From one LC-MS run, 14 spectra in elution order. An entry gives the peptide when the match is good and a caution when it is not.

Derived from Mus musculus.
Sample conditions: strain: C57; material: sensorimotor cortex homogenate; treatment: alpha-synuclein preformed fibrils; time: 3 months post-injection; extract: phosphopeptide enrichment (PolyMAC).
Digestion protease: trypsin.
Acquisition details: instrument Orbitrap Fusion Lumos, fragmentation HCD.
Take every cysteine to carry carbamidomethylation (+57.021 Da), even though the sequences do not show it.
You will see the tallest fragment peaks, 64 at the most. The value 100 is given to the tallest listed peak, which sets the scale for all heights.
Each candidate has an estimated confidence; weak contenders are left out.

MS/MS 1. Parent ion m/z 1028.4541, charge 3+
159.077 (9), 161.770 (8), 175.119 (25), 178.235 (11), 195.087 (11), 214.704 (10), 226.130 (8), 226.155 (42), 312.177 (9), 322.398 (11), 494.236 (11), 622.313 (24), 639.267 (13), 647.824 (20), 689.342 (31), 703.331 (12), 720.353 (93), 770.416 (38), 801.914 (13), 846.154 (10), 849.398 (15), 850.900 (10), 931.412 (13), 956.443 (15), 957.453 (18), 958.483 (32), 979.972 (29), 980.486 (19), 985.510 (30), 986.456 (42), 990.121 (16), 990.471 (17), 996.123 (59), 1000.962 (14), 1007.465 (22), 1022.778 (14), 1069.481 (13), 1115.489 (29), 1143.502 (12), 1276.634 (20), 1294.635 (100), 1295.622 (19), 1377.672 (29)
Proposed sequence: SAS(+79.97)QERSLDEGVSVEGEKEHEPHSSHR (prob. 45%); else SASQERS(+79.97)LDEGVSVEGEKEHEPHSSHR (prob. 35%); else S(+79.97)ASQERSLDEGVSVEGEKEHEPHSSHR (prob. 5%)
Same sequence; the site is what is uncertain.
Precursor neutral mass: 3082.340 Da
Ions assigned (top candidate): 159.08: b2 | 175.12: y1 | 312.18: y2 | 703.33: y6-NH3 | 720.35: y6 | 849.40: y7 | 956.44: b9-H3PO4 | 986.46: y8 | 1022.78: precursor-NH3^3 | 1115.49: y9

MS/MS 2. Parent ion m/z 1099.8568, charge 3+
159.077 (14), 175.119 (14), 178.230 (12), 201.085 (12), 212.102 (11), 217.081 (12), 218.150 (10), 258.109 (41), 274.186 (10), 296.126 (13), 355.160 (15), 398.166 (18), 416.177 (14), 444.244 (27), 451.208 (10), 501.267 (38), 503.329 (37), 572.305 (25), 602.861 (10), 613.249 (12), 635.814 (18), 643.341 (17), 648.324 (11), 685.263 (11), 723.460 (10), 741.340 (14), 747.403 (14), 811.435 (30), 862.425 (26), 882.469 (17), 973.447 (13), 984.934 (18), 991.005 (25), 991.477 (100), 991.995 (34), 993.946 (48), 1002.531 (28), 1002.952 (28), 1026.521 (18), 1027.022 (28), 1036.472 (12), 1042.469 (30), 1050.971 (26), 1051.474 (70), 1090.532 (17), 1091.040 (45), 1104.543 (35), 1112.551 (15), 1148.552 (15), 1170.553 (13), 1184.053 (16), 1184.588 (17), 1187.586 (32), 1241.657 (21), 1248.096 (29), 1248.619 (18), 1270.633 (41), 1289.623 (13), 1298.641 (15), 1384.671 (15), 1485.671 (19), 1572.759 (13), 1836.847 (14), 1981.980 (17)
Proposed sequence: AGEASAESTGAADGAAPEEGEAKKTEAPAAAGPEAK (prob. 90%)
Elemental formula: C135H217N39O57; Explained intensity: 26%; Precursor neutral mass: 3296.549 Da; Residues the ladder does not order: A1-E3, A4-S5, A6-A15, P17-K24, T25-E26, P28-A29, P33-E34, A35-K36
Ions assigned: 218.15: y2 | 258.11: b3 | 355.16: AGPE internal | 398.17: b5-H2O | 416.18: b5 | 444.24: y4 | 501.27: y5 | 572.31: y6 | 613.25: PEEGEA internal | 643.34: y7 | 811.44: y9 | 882.47: y10 | 991.01: y20^2 | 1026.52: y21^2 | 1027.02: y21^2 13C | 1112.55: y12 | 1289.62: y28-NH3^2

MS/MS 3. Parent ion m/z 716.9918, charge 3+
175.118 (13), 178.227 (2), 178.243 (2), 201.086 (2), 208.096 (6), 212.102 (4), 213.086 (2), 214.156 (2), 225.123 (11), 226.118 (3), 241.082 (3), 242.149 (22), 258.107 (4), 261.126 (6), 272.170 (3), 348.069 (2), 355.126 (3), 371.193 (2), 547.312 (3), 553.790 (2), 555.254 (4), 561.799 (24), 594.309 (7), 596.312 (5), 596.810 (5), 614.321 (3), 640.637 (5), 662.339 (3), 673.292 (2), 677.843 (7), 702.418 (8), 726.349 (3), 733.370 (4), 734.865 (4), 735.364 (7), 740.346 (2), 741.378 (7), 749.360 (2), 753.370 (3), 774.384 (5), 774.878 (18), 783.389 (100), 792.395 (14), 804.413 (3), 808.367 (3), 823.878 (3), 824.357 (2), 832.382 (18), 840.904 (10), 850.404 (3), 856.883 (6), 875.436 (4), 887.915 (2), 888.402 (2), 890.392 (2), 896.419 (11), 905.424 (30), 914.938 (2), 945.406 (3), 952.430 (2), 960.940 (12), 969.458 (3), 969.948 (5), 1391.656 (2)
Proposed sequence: LQEDPNYS(+79.97)PQRFPNAHR (prob. 99%)
Elemental formula: C90H134N29O31P; Explained intensity: 61%; Precursor neutral mass: 2147.954 Da; Residues the ladder does not order: L1-Q2, P5-S8, P9-R11, P13-H16
Ions assigned: 175.12: y1 | 212.10: PN internal | 213.09: DP internal | 214.16: a2 | 225.12: b2-NH3 | 226.12: PQ internal | 242.15: b2 | 258.11: QE internal | 371.19: b3 | 561.80: y9^2 | 594.31: y5 | 596.31: y10-H3PO4^2 | 596.81: y10-H3PO4^2 13C | 677.84: y11-H3PO4^2 | 734.87: y12-H3PO4^2 | 741.38: y6 | 783.39: y13-H3PO4^2 | 832.38: y13^2 | 840.90: y14-H3PO4^2 | 905.42: y15-H3PO4^2 | 945.41: y15-H2O^2 | 969.46: y16-H3PO4^2

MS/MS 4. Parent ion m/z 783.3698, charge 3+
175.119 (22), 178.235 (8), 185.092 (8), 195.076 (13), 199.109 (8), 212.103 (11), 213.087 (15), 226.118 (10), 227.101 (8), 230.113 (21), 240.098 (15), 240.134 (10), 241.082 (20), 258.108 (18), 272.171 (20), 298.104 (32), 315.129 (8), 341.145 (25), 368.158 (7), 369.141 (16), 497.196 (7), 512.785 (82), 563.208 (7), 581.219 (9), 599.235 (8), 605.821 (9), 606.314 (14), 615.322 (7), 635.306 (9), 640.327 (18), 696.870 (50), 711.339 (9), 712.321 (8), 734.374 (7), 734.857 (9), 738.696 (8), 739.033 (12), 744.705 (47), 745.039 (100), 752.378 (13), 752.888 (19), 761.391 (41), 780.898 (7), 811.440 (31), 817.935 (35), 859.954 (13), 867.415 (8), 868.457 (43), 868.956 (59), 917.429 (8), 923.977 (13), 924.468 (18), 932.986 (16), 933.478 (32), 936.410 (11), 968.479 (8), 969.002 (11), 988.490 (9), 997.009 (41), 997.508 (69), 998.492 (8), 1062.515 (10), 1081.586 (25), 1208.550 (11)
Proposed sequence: QEGAETLELS(+79.97)ADGRPVTTHTR (prob. 99%)
Elemental formula: C93H155N30O39P; Explained intensity: 54%; Precursor neutral mass: 2347.088 Da; Residues the ladder does not order: Q1-E2, A4-S10, A11-D12, G13-R14, P15-V16, T17-T20
Ions assigned: 175.12: y1 | 230.11: a2 | 240.10: b2-H2O | 241.08: b2-NH3 | 258.11: b2 | 298.10: b3-NH3 | 315.13: b3 | 368.16: b4-H2O | 369.14: b4-NH3 | 497.20: b5-H2O | 512.79: y9^2 | 599.24: b6-NH3 | 605.82: y11^2 | 615.32: y5 | 640.33: y12-H3PO4^2 | 696.87: y13-H3PO4^2 | 712.32: b7-NH3 | 761.39: y14-H3PO4^2 | 811.44: y7 | 817.94: y15-H3PO4^2 | 868.46: y16-H3PO4^2 | 868.96: y16-H3PO4^2 13C | 932.99: y17-H3PO4^2 | 997.01: y19-H3PO4^2 | 997.51: y19-H3PO4^2 13C

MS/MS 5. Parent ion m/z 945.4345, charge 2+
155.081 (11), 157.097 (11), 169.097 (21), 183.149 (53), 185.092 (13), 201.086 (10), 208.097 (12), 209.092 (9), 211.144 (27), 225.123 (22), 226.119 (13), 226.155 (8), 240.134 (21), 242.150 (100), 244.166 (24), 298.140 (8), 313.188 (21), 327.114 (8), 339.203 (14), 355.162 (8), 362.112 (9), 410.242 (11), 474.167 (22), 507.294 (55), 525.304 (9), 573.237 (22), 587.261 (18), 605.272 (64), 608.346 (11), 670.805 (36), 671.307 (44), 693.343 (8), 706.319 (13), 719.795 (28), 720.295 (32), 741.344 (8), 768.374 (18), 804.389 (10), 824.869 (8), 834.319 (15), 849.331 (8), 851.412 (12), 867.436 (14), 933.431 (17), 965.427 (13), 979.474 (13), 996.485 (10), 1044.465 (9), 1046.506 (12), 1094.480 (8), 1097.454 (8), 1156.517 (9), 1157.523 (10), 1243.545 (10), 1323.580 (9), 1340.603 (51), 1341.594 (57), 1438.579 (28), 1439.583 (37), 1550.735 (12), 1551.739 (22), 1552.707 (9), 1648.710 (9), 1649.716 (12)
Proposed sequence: LQPLPSCEVCTPPS(+79.97)PK (prob. 99%)
Elemental formula: C78H129N20O28PS2; Explained intensity: 76%; Precursor neutral mass: 1888.854 Da; Residues the ladder does not order: L1-Q2, P5-C7, V9-C10, P12-S14, P15-K16
Ions assigned: 157.10: PS-CO internal | 183.15: PL-CO internal | 185.09: PS internal | 211.14: PL internal | 225.12: b2-NH3 | 226.12: QP internal | 226.16: y2-H2O | 242.15: b2 | 244.17: y2 | 313.19: y3-H3PO4 | 339.20: b3 | 362.11: PPS(+79.97) internal | 410.24: y4-H3PO4 | 474.17: PSCE internal | 507.29: y5-H3PO4 | 573.24: PSCEV internal | 587.26: y5-H2O | 605.27: y5 | 608.35: y6-H3PO4 | 670.81: y12-H3PO4^2 | 671.31: y12-H3PO4^2 13C | 706.32: y6 | 719.80: y12^2 | 720.30: y12^2 13C | 768.37: y7-H3PO4 | 824.87: y14^2 | 849.33: y7-NH3 | 867.44: y8-H3PO4 | 965.43: y8 | 996.49: y9-H3PO4 | 1094.48: y9 | 1156.52: y10-H3PO4 | 1157.52: y10-H3PO4 13C | 1243.55: y11-H3PO4 | 1340.60: y12-H3PO4 | 1438.58: y12 | 1439.58: y12 13C | 1550.74: y14-H3PO4 | 1551.74: y14-H3PO4 13C | 1648.71: y14 | 1649.72: y14 13C

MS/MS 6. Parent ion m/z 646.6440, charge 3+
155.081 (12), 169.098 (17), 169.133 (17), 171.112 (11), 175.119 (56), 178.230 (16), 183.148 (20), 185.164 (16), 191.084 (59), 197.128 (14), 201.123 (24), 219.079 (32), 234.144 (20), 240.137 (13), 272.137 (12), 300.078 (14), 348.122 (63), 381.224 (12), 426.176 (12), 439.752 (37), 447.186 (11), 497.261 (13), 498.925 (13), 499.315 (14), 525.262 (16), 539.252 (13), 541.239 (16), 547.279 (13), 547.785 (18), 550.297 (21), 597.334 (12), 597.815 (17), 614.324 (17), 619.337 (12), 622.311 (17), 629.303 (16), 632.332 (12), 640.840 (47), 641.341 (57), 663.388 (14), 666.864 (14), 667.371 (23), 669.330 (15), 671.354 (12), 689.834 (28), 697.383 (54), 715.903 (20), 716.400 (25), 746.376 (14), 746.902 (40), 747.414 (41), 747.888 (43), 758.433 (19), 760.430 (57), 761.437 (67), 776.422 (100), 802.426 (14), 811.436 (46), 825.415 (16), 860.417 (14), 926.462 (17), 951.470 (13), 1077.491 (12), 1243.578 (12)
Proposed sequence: SMEVLSVTDGGS(+79.97)PVPARR (prob. 99%)
Elemental formula: C77H133N24O30PS; Explained intensity: 40%; Precursor neutral mass: 1936.910 Da; Residues the ladder does not order: S1-M2, S6-V7, T8-V14, P15-R17
Ions assigned: 175.12: y1 | 191.08: a2 | 219.08: b2 | 348.12: b3 | 439.75: y9-H3PO4^2 | 447.19: b4 | 497.26: y10-H3PO4^2 | 499.32: y4 | 547.79: y11-H3PO4^2 | 597.33: y12-H3PO4^2 | 629.30: b6-H2O | 640.84: y13-H3PO4^2 | 641.34: y13-H3PO4^2 13C | 689.83: y13^2 | 697.38: y14-H3PO4^2 | 746.38: b7 | 746.90: y15-H3PO4^2 | 811.44: y16-H3PO4^2 | 860.42: y16^2

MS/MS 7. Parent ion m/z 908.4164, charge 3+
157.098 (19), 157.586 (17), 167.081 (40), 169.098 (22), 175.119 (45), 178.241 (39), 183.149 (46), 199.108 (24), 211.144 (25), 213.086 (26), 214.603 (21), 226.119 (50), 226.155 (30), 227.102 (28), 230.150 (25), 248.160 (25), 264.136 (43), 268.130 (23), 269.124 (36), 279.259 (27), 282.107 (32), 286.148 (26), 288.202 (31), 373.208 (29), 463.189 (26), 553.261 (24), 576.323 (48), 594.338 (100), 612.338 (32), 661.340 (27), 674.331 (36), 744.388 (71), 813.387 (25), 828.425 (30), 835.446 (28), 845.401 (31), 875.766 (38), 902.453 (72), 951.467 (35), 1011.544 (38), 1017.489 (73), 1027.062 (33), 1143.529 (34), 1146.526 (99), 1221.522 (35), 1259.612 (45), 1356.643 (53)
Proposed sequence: ERPKTPPS(+79.97)NLS(+79.97)PIEDASPTEELR (prob. 45%); else ERPKT(+79.97)PPSNLS(+79.97)PIEDASPTEELR (prob. 40%); else ERPKT(+79.97)PPS(+79.97)NLSPIEDASPTEELR (prob. 5%)
Same sequence; the site is what is uncertain.
Precursor neutral mass: 2722.227 Da
Ions assigned (top candidate): 175.12: y1 | 183.15: PI-CO internal | 199.11: TP internal | 211.14: PI internal | 226.16: PK internal | 230.15: KT internal | 269.12: b2-NH3 | 286.15: b2 | 288.20: y2 | 594.34: b5-H2O | 612.34: b5 | 744.39: y6 | 875.77: precursor-H3PO4^3 | 902.45: y8 | 1017.49: y9 | 1146.53: y10 | 1259.61: y11 | 1356.64: y12

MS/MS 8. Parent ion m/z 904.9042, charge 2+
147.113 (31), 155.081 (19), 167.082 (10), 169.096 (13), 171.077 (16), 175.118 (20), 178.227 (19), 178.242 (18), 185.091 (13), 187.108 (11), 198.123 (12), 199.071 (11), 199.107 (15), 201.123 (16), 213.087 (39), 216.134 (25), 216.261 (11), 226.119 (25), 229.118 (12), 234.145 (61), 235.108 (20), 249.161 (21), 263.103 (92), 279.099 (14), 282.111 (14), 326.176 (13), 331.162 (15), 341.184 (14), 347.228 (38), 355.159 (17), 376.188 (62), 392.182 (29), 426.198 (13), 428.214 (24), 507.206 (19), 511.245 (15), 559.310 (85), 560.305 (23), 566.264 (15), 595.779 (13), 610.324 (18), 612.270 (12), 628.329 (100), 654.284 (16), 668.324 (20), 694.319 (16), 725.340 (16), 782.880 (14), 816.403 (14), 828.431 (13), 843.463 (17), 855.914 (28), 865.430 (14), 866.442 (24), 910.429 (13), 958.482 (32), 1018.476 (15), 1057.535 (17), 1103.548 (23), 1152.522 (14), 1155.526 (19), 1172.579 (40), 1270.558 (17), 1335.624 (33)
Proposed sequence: FDLYDVDSKS(+79.97)PDLSK (prob. 95%); else FDLYDVDS(+79.97)KSPDLSK (prob. 5%)
Same sequence; the site is what is uncertain.
Elemental formula: C77H118N17O31P; Explained intensity: 58%; Precursor neutral mass: 1807.794 Da; Residues the ladder does not order: F1-D2, V6-S10, P11-D12
Ions assigned (top candidate): 147.11: y1 | 185.09: PD-CO internal | 201.12: LS internal | 213.09: PD internal | 216.13: y2-H2O | 229.12: DL internal | 234.15: y2 | 235.11: a2 | 263.10: b2 | 279.10: YD internal | 331.16: DSK internal | 347.23: y3 | 376.19: b3 | 392.18: DLY internal | 507.21: DLYD internal | 559.31: y5 | 628.33: y6-H3PO4 | 654.28: b5 | 668.32: y12-H3PO4^2 | 843.46: y8-H3PO4 | 855.91: precursor-H3PO4^2 | 958.48: y9-H3PO4 | 1152.52: b10-H3PO4 | 1155.53: y10 | 1172.58: y11-H3PO4 | 1270.56: y11

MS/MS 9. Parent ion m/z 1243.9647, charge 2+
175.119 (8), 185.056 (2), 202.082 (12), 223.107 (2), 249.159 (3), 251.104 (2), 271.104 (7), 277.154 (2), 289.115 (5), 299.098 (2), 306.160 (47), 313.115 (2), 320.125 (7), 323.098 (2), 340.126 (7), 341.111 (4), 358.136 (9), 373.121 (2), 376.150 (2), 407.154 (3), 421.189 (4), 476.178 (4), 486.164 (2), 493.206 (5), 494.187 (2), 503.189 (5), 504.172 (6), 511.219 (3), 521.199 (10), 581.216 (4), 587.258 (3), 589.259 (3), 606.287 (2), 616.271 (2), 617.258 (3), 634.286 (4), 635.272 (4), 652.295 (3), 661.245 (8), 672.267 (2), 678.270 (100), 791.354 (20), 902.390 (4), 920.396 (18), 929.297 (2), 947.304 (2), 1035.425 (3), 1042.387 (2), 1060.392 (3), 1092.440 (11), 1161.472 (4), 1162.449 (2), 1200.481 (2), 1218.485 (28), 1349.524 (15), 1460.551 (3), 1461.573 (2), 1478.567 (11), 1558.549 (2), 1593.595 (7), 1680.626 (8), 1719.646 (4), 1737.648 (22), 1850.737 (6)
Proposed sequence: SNSSYLGSDEMGS(+79.97)GDELPCDMR (prob. 99%)
Elemental formula: C94H148N27O44PS3; Explained intensity: 81%; Precursor neutral mass: 2485.915 Da; Residues the ladder does not order: S1-N2, Y5-L6, G7-S13
Ions assigned: 175.12: y1 | 185.06: b2-NH3 | 202.08: b2 | 223.11: SY-CO internal | 249.16: YL-CO internal | 251.10: SY internal | 271.10: b3-H2O | 277.15: YL internal | 289.12: b3 | 306.16: y2 | 358.14: b4-H2O | 373.12: PCD internal | 376.15: b4 | 421.19: y3 | 521.20: b5-H2O | 581.22: y4 | 634.29: b6-H2O | 635.27: b6-NH3 | 652.30: b6 | 661.25: y5-NH3 | 678.27: y5 | 791.35: y6 | 902.39: y7-H2O | 920.40: y7 | 1035.43: y8 | 1092.44: y9 | 1161.47: y10-H3PO4 | 1218.49: y11-H3PO4 | 1349.52: y12-H3PO4 | 1478.57: y13-H3PO4 | 1558.55: y13-H2O | 1593.60: y14-H3PO4 | 1680.63: y15-H3PO4 | 1737.65: y16-H3PO4 | 1850.74: y17-H3PO4

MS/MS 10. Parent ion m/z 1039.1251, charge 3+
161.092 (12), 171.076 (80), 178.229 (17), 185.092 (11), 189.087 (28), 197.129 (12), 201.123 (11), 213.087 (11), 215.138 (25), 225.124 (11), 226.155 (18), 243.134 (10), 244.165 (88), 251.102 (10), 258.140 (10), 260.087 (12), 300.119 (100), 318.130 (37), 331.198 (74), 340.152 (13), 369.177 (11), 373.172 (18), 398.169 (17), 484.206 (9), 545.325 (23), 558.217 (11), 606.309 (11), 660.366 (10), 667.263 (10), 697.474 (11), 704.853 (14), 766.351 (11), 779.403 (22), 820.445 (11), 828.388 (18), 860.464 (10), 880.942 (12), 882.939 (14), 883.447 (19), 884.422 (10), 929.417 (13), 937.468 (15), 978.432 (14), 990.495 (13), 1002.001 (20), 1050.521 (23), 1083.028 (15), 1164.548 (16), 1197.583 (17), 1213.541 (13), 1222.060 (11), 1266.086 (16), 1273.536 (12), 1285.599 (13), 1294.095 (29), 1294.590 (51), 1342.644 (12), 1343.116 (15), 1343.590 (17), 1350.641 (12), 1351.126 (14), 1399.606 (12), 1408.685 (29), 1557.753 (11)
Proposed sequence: STELGSDYYELSDSRGS(+79.97)AQESLDTISPK (prob. 45%); else STELGSDYYELSDS(+79.97)RGSAQESLDTISPK (prob. 25%); else STELGSDYYELSDSRGSAQES(+79.97)LDTISPK (prob. 15%)
Same sequence; the site is what is uncertain.
Precursor neutral mass: 3114.353 Da
Ions assigned (top candidate): 161.09: a2 | 171.08: b2-H2O | 185.09: SP internal | 189.09: b2 | 197.13: TI-H2O internal | 201.12: LS internal | 215.14: TI internal | 225.12: EL-H2O internal | 226.16: y2-H2O | 243.13: EL internal | 244.17: y2 | 260.09: GSD internal | 300.12: b3-H2O | 318.13: b3 | 331.20: y3 | 373.17: LGSD internal | 545.33: y5 | 660.37: y6 | 779.40: y15-H3PO4^2 | 828.39: y15^2 | 860.46: y8 | 929.42: y17^2 | 1083.03: y20-H3PO4^2 | 1164.55: y21-H3PO4^2 | 1213.54: y21^2 | 1222.06: y22-H3PO4^2 | 1294.10: y24-H3PO4^2 | 1294.59: y24-H3PO4^2 13C | 1350.64: y25-H3PO4^2 | 1399.61: y25^2

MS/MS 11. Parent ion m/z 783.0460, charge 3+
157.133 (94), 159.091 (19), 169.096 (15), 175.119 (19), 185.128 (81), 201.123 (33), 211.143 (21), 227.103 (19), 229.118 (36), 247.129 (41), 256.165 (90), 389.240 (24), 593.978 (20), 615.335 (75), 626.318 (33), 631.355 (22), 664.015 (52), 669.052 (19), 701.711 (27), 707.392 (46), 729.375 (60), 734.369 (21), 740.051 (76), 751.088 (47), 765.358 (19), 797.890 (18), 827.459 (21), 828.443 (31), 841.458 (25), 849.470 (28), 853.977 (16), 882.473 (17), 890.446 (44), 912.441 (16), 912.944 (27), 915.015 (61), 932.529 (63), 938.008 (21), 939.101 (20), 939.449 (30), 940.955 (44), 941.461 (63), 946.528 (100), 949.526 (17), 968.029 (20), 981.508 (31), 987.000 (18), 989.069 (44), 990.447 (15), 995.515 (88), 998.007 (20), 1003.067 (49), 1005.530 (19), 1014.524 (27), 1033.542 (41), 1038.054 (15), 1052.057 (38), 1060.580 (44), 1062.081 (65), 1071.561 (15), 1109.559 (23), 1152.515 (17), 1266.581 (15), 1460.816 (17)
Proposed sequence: ALAIGPQES(+79.97)KEEWVNPELEK (prob. 90%)
Elemental formula: C101H160N25O37P; Explained intensity: 28%; Precursor neutral mass: 2346.116 Da; Residues the ladder does not order: A1-L2, I4-E12, P16-E17, L18-K20
Ions assigned: 157.13: a2 | 159.09: imm. W | 185.13: b2 | 256.17: b3 | 389.24: y3 | 615.34: y5 | 729.38: y6 | 828.44: y7 | 912.44: y15-H3PO4^2 | 912.94: y15-H3PO4^2 13C | 940.96: y16-H3PO4^2 | 941.46: y16-H3PO4^2 13C | 1014.52: y8

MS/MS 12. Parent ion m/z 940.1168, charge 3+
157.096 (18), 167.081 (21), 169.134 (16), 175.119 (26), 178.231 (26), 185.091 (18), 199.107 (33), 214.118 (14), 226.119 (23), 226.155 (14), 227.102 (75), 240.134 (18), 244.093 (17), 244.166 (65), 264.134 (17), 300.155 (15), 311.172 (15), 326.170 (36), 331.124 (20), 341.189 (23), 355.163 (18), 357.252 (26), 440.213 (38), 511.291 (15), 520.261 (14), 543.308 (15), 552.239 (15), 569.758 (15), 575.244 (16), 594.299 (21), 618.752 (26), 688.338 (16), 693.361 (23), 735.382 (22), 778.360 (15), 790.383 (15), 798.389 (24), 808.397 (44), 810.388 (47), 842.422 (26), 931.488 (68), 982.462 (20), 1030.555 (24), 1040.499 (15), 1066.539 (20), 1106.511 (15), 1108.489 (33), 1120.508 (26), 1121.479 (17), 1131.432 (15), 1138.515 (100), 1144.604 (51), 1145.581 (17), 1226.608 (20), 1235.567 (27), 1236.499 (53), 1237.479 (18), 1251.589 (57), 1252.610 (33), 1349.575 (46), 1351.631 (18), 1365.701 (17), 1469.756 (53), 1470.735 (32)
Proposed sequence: S(+79.97)PRPSSVDSQDLPEVNVGDTVAMLPK (prob. 40%); else SPRPS(+79.97)SVDSQDLPEVNVGDTVAMLPK (prob. 25%); else SPRPSS(+79.97)VDSQDLPEVNVGDTVAMLPK (prob. 25%)
Same sequence; the site is what is uncertain.
Precursor neutral mass: 2817.329 Da
Ions assigned (top candidate): 157.10: VG internal | 167.08: b2-H3PO4 | 185.09: PS internal | 199.11: PE-CO internal | 214.12: VN internal | 226.16: y2-H2O | 227.10: PE internal | 244.09: QD internal | 244.17: y2 | 326.17: DLP internal | 331.12: DSQ internal | 357.25: y3 | 440.21: PEVN internal | 552.24: b10-H2O^2 | 569.76: b11-H3PO4^2 | 594.30: b6-H3PO4 | 618.75: b11^2 | 693.36: b7-H3PO4 | 735.38: y14^2 | 808.40: b8-H3PO4 | 931.49: y9 | 1030.56: y10 | 1121.48: b10 | 1138.52: b11-H3PO4 | 1144.60: y11 | 1236.50: b11 | 1251.59: b12-H3PO4 | 1349.58: b12 | 1469.76: y14

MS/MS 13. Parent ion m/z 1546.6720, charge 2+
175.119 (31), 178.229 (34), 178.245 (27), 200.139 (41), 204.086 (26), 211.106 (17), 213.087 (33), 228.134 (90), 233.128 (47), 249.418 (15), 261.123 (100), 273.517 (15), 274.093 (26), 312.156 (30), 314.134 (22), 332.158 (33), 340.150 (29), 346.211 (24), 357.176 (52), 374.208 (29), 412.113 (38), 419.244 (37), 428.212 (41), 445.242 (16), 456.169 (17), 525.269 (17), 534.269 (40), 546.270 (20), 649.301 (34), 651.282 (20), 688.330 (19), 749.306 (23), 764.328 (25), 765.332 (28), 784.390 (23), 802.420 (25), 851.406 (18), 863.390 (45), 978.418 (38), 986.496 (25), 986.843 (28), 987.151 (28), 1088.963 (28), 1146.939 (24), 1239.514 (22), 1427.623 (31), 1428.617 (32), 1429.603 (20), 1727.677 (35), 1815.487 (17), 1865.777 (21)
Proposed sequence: NLEAPYIPDVSS(+79.97)PSDTSNFDVDDDMLR (prob. 40%); else NLEAPYIPDVSSPS(+79.97)DTSNFDVDDDMLR (prob. 20%); else NLEAPYIPDVS(+79.97)SPSDTSNFDVDDDMLR (prob. 15%); else NLEAPYIPDVSSPSDTS(+79.97)NFDVDDDMLR (prob. 10%); else something unlisted (prob. 15%)
Same sequence; the site is what is uncertain.
Precursor neutral mass: 3091.329 Da
Ions assigned (top candidate): 175.12: y1 | 200.14: a2 | 211.11: b2-NH3 | 213.09: PD internal | 228.13: b2 | 233.13: PY-CO internal | 261.12: PY internal | 312.16: PDV internal | 332.16: APY internal | 340.15: b3-NH3 | 357.18: b3 | 374.21: PYI internal | 419.24: y3 | 428.21: b4 | 445.24: APYI internal | 525.27: b5 | 534.27: y4 | 649.30: y5 | 688.33: b6 | 764.33: y6 | 784.39: b7-NH3 | 863.39: y7 | 978.42: y8 | 1427.62: y12 | 1428.62: y12 13C

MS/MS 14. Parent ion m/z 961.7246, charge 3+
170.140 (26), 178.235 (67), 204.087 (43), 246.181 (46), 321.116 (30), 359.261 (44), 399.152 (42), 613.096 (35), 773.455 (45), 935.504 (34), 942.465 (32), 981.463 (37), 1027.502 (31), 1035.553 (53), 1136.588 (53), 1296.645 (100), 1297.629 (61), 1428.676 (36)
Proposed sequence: (-17.03)-QACS(+79.97)PCSSQSSSSGICTDFWDLLVK (prob. 50%); else (-17.03)-QACSPCSSQSSS(+79.97)SGICTDFWDLLVK (prob. 5%); else (-17.03)-QACSPCSSQSSSS(+79.97)GICTDFWDLLVK (prob. 5%); else (-17.03)-QACSPCSSQS(+79.97)SSSGICTDFWDLLVK (prob. 5%); else something unlisted (prob. 35%)
Same sequence; the site is what is uncertain.
Precursor neutral mass: 2882.152 Da
Ions assigned (top candidate): 246.18: y2 | 359.26: y3 | 773.46: y6 | 1035.55: y8 | 1136.59: y9 | 1296.65: y10